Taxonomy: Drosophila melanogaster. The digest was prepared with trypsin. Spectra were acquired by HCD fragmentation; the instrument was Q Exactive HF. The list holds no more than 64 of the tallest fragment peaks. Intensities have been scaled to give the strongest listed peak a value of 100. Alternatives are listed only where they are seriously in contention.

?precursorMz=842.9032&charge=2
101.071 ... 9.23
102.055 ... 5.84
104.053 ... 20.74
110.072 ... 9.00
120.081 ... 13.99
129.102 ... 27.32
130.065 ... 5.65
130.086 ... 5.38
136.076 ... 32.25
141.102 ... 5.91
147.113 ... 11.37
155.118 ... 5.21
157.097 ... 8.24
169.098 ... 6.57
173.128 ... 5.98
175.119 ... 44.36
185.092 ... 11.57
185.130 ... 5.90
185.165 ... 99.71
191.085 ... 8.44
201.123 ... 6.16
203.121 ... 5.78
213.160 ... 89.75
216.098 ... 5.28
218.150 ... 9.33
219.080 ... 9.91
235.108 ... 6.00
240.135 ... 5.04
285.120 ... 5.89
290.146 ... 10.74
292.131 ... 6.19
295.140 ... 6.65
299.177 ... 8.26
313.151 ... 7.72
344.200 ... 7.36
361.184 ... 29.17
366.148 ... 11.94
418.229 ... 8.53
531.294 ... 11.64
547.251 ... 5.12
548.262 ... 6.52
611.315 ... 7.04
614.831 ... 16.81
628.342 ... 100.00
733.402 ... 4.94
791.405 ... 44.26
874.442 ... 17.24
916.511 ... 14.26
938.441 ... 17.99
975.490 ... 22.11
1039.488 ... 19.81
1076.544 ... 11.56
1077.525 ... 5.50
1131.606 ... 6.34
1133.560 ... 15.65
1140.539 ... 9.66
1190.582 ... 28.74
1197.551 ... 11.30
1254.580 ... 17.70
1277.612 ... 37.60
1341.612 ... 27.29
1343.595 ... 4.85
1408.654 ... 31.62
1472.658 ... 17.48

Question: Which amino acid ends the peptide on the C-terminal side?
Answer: Arginine, written R.

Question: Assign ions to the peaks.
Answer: 104.05 is imm. M, 136.08 is imm. Y, 175.12 is y1, 185.13 is int. IA, 185.17 is a2, 191.09 is int. MS-CO, 213.16 is b2, 216.10 is int. GGT, 219.08 is int. MS, 290.15 is y2, 344.20 is b3, 361.18 is y3, 531.29 is y5, 611.32 is y6-NH3, 628.34 is y6, 791.41 is y7, 874.44 is y8-CH4SO, 938.44 is y8, 975.49 is y9-CH4SO, 1039.49 is y9, 1076.54 is y10-CH4SO, 1133.56 is y11-CH4SO, 1140.54 is y10, 1190.58 is y12-CH4SO, 1197.55 is y11, 1254.58 is y12, 1277.61 is y13-CH4SO, 1341.61 is y13, 1408.65 is y14-CH4SO, 1472.66 is y14

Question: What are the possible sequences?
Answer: IVMSGGTTM[+15.9949]YPGIADR
Certainty: near certain, 99%